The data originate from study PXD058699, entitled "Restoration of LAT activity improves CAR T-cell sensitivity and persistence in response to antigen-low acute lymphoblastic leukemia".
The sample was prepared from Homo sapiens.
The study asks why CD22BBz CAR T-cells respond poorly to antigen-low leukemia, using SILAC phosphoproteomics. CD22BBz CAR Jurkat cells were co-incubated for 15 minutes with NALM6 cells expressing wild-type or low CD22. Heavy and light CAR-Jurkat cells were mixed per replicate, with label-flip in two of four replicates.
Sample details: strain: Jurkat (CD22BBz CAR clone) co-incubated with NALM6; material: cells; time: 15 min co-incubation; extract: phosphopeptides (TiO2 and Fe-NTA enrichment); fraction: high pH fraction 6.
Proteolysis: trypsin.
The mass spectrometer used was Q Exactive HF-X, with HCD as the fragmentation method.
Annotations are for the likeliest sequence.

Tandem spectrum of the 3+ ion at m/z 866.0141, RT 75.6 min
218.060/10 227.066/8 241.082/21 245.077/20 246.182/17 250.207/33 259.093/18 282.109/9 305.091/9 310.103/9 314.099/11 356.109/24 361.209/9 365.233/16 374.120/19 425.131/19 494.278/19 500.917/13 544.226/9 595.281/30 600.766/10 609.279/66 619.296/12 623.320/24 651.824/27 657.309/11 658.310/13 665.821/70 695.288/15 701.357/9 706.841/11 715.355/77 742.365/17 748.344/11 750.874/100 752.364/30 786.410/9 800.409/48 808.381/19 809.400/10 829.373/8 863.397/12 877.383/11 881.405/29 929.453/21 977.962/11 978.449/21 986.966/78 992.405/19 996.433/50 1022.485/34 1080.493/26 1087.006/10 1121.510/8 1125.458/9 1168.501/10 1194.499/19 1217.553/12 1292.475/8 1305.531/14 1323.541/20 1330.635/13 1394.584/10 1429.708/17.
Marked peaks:
| m/z | ion |
|---|---|
| 246.182 | y2 +VK |
| 809.400 | y7 |
| 1168.501 | y10 +DDE |
Best candidate: NRPDY(ph)VSEEEEDDEDFETAVK [low, 45%] / NRPDYVS(ph)EEEEDDEDFETAVK [very low, 15%] / another sequence or form [low, 40%]
Precursor neutral mass: 2595.020 Da